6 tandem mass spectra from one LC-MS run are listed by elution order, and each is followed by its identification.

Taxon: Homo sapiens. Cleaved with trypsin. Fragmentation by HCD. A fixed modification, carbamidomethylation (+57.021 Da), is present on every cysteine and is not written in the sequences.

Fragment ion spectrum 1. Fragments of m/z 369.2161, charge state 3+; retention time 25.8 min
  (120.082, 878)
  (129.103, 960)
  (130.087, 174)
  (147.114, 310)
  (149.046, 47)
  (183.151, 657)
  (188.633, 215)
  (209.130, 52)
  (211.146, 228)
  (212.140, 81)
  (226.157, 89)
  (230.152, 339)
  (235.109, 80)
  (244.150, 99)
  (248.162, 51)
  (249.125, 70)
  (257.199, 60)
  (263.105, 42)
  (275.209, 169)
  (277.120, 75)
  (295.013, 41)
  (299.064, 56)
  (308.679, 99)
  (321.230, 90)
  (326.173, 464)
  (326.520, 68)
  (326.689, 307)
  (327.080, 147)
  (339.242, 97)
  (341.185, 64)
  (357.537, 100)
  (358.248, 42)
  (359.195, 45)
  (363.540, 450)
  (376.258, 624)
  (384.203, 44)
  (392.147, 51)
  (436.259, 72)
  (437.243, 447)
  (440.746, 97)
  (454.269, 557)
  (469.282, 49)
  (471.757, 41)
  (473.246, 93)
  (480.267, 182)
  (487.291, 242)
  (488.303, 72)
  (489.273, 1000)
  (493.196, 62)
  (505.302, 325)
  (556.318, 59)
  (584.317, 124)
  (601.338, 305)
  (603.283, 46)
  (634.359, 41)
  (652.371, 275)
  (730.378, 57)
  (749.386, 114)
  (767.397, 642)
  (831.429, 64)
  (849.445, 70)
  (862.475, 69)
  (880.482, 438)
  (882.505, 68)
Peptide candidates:
  KPLDFETKK (prob. 0.99)
PTMs: none | Error: +7.7 ppm | Bonds covered: 8 of 8 | Measured neutral mass: 1104.626 Da
Fragment ions: 489.27 = y8++; 129.10 = y1-H2O; 120.08 = Imm-F; 183.15 = internal PL-CO; 767.40 = y6; 376.26 = y3; 454.27 = b4; 326.17 = internal PLD; 363.54 = parent-NH3+++; 437.24 = b4-NH3; 880.48 = y7; 230.15 = internal TK; 505.30 = y4; 147.11 = y1; 326.69 = y5++; 601.34 = b5; 652.37 = y5; 487.29 = y4-H2O; 211.15 = internal PL; 188.63 = y3++; 480.27 = b8++; 130.09 = y1-NH3; 275.21 = y2; 584.32 = b5-NH3; 749.39 = y6-H2O; 244.15 = y4-H2O++; 440.75 = y7++; 339.24 = b3; 473.25 = internal PLDF; 321.23 = b3-H2O; 226.16 = b2; 212.14 = internal TK-H2O; 235.11 = internal DF-CO; 277.12 = internal FE; 436.26 = b4-H2O; 249.13 = internal FE-CO; 862.48 = y7-H2O; 326.52 = y8+++; 831.43 = b7; 341.19 = internal ETK-H2O; 493.20 = internal DFET; 257.20 = y2-H2O; 730.38 = b6; 209.13 = b2-NH3; 392.15 = internal DFE; 359.20 = internal ETK; 384.20 = y6++; 358.25 = y3-H2O; 263.11 = internal DF; 471.76 = b8-NH3++; 634.36 = y5-H2O

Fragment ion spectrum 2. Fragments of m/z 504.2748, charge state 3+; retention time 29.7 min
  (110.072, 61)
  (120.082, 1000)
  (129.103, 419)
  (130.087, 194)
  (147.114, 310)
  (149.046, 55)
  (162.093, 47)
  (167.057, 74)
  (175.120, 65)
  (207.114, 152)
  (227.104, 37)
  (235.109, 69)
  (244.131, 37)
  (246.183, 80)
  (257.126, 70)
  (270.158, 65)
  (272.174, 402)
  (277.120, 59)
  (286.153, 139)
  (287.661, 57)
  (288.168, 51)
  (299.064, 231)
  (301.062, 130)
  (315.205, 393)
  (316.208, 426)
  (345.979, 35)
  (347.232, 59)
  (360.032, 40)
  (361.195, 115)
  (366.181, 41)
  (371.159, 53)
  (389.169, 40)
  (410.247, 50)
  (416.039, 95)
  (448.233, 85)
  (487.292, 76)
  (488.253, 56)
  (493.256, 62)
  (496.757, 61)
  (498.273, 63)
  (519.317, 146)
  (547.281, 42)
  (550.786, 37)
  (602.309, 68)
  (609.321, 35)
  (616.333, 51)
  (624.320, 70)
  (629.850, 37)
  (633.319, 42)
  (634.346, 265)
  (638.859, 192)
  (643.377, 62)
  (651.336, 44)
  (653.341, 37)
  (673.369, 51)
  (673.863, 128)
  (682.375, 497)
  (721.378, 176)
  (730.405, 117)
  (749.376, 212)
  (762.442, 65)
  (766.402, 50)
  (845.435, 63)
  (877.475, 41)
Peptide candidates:
  FSGRGPFKDTATVK (prob. 0.99)
PTMs: none | Error: +5.7 ppm | Bonds covered: 11 of 13 | Protein: Cadherin-8 (CDH8, P55286) | Location: 366-379 | Measured neutral mass: 1509.803 Da
Fragment ions: 120.08 = Imm-F; 682.38 = y13++; 129.10 = y1-H2O; 147.11 = y1; 634.35 = y6; 749.38 = b7; 130.09 = y1-NH3; 638.86 = y12++; 207.11 = a2; 519.32 = y5; 673.86 = y13-NH3++; 448.23 = b4; 246.18 = y2; 624.32 = b12-H2O++; 235.11 = b2; 602.31 = b6; 762.44 = y7; 498.27 = parent-H2O+++; 496.76 = b9++; 347.23 = y3; 488.25 = internal PFKD; 673.37 = y13-H2O++; 616.33 = y6-H2O; 547.28 = b10++; 633.32 = b12++; 877.48 = b8; 389.17 = internal DTAT; 244.13 = internal KD; 629.85 = y12-H2O++

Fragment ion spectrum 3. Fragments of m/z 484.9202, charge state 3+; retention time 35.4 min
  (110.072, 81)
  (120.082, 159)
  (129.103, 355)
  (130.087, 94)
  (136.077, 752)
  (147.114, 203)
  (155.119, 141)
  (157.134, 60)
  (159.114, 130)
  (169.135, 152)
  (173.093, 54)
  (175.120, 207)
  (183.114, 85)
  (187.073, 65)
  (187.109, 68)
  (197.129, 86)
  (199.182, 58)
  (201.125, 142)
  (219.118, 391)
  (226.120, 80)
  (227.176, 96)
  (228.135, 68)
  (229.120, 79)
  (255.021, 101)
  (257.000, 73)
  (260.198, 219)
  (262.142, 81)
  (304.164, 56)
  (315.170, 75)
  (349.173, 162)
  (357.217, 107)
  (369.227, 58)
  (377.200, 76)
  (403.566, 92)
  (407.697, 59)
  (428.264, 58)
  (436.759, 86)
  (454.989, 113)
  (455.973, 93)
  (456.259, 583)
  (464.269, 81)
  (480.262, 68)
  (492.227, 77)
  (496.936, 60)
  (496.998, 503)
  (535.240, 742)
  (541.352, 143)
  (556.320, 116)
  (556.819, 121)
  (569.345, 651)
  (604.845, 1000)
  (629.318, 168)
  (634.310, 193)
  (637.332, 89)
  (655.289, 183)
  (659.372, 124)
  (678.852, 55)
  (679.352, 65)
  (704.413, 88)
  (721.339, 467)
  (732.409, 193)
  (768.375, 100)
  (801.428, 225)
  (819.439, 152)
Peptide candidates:
  RLGELYSVGESDK (prob. 0.99)
PTMs: none | Error: +9.0 ppm | Bonds covered: 8 of 12 | Protein: Cadherin-8 (CDH8, P55286) | Location: 785-797 | Measured neutral mass: 1451.739 Da
Fragment ions: 136.08 = Imm-Y; 535.24 = y5; 569.35 = b5; 456.26 = b4; 721.34 = y7; 129.10 = y1-H2O; 801.43 = b7-H2O; 147.11 = y1; 732.41 = b6; 634.31 = y6; 349.17 = y3; 819.44 = b7; 541.35 = a5; 130.09 = y1-NH3; 704.41 = a6; 262.14 = y2; 428.26 = a4

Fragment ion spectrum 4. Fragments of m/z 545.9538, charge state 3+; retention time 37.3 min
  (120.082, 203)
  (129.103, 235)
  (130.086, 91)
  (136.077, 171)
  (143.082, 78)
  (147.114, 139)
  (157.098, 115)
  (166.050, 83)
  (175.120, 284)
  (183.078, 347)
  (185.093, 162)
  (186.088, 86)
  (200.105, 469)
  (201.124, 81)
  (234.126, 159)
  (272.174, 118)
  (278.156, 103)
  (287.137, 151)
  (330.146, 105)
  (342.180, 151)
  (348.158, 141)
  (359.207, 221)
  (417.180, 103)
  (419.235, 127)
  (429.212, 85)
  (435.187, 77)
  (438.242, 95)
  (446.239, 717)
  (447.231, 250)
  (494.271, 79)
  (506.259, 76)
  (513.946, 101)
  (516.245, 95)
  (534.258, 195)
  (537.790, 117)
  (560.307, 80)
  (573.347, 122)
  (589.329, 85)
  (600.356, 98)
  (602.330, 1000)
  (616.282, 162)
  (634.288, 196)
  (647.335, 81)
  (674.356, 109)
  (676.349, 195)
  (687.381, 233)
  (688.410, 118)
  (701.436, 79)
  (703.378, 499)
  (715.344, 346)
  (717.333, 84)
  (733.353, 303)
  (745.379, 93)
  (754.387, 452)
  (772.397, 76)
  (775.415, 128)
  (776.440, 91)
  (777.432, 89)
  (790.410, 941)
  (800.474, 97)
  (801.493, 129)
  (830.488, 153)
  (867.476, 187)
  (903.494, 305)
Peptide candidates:
  AQSPSYVISTGVSPSR (prob. 0.99)
PTMs: none | Error: +8.0 ppm | Bonds covered: 10 of 15 | Protein: Plakophilin-4 (PKP4, Q99569) | Location: 219-234 | Measured neutral mass: 1634.840 Da
Fragment ions: 602.33 = y6; 790.41 = y8; 446.24 = y4; 703.38 = y7; 200.11 = b2; 183.08 = b2-NH3; 715.34 = b7-H2O; 903.49 = y9; 733.35 = b7; 175.12 = y1; 447.23 = internal PSYV; 129.10 = internal GV-CO; 359.21 = y3; 634.29 = b6; 136.08 = Imm-Y; 185.09 = internal SP; 616.28 = b6-H2O; 342.18 = y3-NH3; 287.14 = b3; 348.16 = internal PSY; 157.10 = internal GV; 330.15 = internal PSY-H2O; 429.21 = y4-NH3; 201.12 = internal IS; 772.40 = y8-H2O

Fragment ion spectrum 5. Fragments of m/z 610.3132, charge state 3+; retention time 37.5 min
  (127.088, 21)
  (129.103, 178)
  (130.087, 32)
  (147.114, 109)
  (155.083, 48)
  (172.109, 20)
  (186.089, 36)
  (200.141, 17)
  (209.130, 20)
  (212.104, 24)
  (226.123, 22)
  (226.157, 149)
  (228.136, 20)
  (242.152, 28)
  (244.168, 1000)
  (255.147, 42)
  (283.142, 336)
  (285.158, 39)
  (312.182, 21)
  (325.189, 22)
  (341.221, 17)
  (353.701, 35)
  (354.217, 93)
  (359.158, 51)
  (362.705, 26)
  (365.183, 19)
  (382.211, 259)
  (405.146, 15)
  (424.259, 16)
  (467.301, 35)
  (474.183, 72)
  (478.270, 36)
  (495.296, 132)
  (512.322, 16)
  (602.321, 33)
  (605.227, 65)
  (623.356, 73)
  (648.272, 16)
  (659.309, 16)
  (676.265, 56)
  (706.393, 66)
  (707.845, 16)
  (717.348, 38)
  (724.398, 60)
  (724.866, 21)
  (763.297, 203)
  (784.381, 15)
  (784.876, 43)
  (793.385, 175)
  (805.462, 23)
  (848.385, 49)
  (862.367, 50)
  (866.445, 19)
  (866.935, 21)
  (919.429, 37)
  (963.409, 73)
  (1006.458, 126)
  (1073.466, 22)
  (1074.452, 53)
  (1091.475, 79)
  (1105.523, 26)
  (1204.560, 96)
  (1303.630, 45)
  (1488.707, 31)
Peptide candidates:
  PGQVIQTVSAMDKDDPK (prob. 0.99)
PTMs: none | Error: +7.7 ppm | Bonds covered: 14 of 16 | Protein: Cadherin-8 (CDH8, P55286) | Location: 510-526 | Measured neutral mass: 1827.918 Da
Fragment ions: 244.17 = y2; 283.14 = b3; 382.21 = b4; 129.10 = y1-H2O; 793.39 = b15++; 226.16 = y2-H2O; 495.30 = b5; 1006.46 = y9; 147.11 = y1; 354.22 = a4; 623.36 = b6; 706.39 = b7-H2O; 724.40 = b7; 359.16 = internal DKD; 848.39 = y7; 155.08 = b2; 784.88 = b15-NH3++; 255.15 = a3; 285.16 = internal GQV; 717.35 = y6; 919.43 = y8; 478.27 = b5-NH3; 186.09 = internal GQ; 467.30 = a5; 602.32 = y5; 130.09 = y1-NH3; 242.15 = internal IQ; 1105.52 = y10; 805.46 = b8-H2O; 127.09 = a2; 228.14 = internal QV; 365.18 = b4-NH3; 866.45 = y16++; 200.14 = internal QV-CO; 341.22 = internal QVI; 659.31 = y12-NH3++; 405.15 = internal SAMD; 784.38 = b15-H2O++

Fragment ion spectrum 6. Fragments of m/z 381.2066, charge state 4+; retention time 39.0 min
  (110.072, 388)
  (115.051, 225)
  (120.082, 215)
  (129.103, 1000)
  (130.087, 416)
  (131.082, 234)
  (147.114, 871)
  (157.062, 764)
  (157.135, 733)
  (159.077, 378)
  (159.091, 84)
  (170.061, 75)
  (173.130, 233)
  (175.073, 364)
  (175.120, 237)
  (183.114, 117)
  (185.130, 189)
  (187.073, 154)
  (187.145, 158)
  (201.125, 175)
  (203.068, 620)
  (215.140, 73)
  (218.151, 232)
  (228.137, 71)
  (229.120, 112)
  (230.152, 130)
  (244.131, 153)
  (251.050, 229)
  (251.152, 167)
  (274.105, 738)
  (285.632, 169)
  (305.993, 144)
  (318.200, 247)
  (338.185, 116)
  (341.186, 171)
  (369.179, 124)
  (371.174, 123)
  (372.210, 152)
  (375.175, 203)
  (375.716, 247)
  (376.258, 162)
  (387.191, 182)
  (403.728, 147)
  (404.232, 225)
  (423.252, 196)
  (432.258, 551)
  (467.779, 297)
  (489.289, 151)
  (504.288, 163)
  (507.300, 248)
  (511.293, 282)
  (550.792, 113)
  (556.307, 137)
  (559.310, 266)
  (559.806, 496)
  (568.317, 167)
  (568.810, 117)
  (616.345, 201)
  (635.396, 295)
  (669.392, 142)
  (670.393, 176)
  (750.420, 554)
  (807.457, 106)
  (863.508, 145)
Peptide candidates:
  SDALNSAIDKMTKK (prob. 0.99)
PTMs: none | Error: +6.9 ppm | Bonds covered: 11 of 13 | Protein: Catenin alpha-1 (CTNNA1, P35221) | Location: 361-374 | Measured neutral mass: 1520.797 Da
Fragment ions: 129.10 = y1-H2O; 147.11 = y1; 274.11 = b3; 157.14 = internal AL-CO; 203.07 = b2; 750.42 = y6; 432.26 = y7++; 559.81 = y10-NH3++; 130.09 = y1-NH3; 159.08 = internal SA; 175.07 = a2; 467.78 = y8++; 635.40 = y5; 511.29 = y9++; 559.31 = y10-H2O++; 507.30 = y4; 375.72 = y6++; 318.20 = y5++; 131.08 = internal SA-CO; 375.18 = internal DKM; 616.35 = y11-NH3++; 423.25 = y7-H2O++; 185.13 = internal AL; 387.19 = b4; 201.13 = internal ID-CO; 568.32 = y10++; 376.26 = y3; 187.07 = internal DA; 244.13 = internal DK; 489.29 = y4-H2O; 863.51 = y7; 230.15 = internal TK; 369.18 = b4-H2O; 229.12 = internal ID; 228.14 = internal LN